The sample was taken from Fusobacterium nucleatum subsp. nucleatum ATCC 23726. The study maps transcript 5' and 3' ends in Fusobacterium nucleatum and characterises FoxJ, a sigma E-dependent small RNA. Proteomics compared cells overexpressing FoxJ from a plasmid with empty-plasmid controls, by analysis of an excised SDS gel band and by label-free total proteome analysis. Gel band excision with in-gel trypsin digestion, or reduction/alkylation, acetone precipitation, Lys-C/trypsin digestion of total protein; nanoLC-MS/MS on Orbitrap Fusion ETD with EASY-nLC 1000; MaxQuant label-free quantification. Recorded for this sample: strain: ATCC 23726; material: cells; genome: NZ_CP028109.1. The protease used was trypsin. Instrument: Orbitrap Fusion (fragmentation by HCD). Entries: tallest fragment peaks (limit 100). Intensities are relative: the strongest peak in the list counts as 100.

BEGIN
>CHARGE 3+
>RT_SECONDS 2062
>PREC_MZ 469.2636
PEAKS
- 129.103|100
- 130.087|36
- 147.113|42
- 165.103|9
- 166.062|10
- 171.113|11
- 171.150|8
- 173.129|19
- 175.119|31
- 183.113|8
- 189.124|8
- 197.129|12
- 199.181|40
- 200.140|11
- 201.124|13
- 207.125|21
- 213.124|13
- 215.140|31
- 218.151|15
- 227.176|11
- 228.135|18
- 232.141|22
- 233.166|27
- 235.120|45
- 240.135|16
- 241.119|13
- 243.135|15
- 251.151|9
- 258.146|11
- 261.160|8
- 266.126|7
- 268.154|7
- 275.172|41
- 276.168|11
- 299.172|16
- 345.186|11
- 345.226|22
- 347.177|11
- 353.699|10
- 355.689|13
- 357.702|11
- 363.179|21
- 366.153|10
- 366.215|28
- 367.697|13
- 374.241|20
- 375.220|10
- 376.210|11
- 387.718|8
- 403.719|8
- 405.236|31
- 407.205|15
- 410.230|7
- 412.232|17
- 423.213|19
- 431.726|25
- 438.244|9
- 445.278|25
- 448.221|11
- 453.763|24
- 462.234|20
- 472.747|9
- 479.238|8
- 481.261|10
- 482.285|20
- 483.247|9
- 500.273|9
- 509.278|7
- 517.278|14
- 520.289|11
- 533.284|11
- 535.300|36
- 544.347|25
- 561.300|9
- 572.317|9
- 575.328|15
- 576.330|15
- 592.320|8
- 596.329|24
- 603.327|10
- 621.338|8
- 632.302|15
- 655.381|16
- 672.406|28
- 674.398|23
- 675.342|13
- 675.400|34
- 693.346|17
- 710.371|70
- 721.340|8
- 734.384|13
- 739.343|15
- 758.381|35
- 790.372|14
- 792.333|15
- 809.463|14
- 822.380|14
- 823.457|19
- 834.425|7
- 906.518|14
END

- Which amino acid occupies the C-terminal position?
  K (lysine).

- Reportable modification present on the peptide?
  The answer is no.

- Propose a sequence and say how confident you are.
  KELEPHQVAVGAK (confidence 99%)

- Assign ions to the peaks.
    129.103 y(1)-H2O
  130.087 y(1)-NH3
  147.113 y(1)
  200.140 y(2)-H2O
  201.124 y(2)-NH3
  218.151 y(2)
  228.135 internal AVG
  240.135 b(2)-H2O
  241.119 b(2)-NH3
  258.146 b(2)
  275.172 y(3)
  299.172 internal QVA
  363.179 internal PHQ
  367.697 b(6)(2+)
  374.241 y(4)
  405.236 y(8)(2+)
  423.213 b(7)-NH3(2+)
  431.726 b(7)(2+)
  445.278 y(5)
  453.763 y(9)(2+)
  472.747 b(8)-NH3(2+)
  481.261 b(8)(2+)
  483.247 b(4)-NH3
  500.273 b(4)
  509.278 y(10)-H2O(2+)
  533.284 internal PHQVA
  544.347 y(6)
  621.338 b(12)-H2O(2+)
  655.381 y(7)-NH3
  672.406 y(7)
  734.384 b(6)
  809.463 y(8)
  906.518 y(9)
Likely interfering peptide: ILNNHIGR/2 at m/z 468.77, with y(1) 175.119, b(2) 227.176, y(2) 232.141, y(3) 345.226, y(4) 482.285, b(5) 592.320, y(5) 596.329, y(6) 710.371, y(7) 823.457